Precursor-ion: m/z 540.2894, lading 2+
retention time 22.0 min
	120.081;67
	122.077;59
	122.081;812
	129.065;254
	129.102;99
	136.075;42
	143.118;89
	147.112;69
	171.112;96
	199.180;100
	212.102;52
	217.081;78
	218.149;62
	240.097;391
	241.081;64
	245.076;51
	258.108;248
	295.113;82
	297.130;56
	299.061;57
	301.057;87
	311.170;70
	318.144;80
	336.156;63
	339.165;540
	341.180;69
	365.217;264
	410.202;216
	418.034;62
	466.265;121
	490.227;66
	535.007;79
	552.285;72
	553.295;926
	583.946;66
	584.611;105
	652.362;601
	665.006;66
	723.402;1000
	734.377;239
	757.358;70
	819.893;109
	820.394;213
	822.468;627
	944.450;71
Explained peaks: 147.11 -> y1 | 218.15 -> y2 | 365.22 -> y3 | 466.27 -> y4 | 553.30 -> y5 | 652.36 -> y6 | 723.40 -> y7 | 822.47 -> y8 | 258.11 -> b2 | 129.10 -> y1-H2O | 240.10 -> b2-H2O | 241.08 -> b2-NH3 | 339.17 -> b3-H2O | 410.20 -> b4-H2O | 143.12 -> internal VA-CO | 171.11 -> internal VA | 318.14 -> internal STF-H2O | 336.16 -> internal STF | 120.08 -> immonium F
Leading candidate: EQVAVSTFAK
Conf.: secure
Modified residues: none
Calculated mass: 1078.5659 Da
Mass error: -1.5 ppm
Measured neutral mass: 1078.564 Da

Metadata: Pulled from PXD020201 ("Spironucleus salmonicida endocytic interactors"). The sample originates from Spironucleus salmonicida. Recorded for this sample: extract: native anti-HA co-immunoprecipitation eluate. Proteolysis: trypsin. The instrument was Orbitrap Fusion Lumos.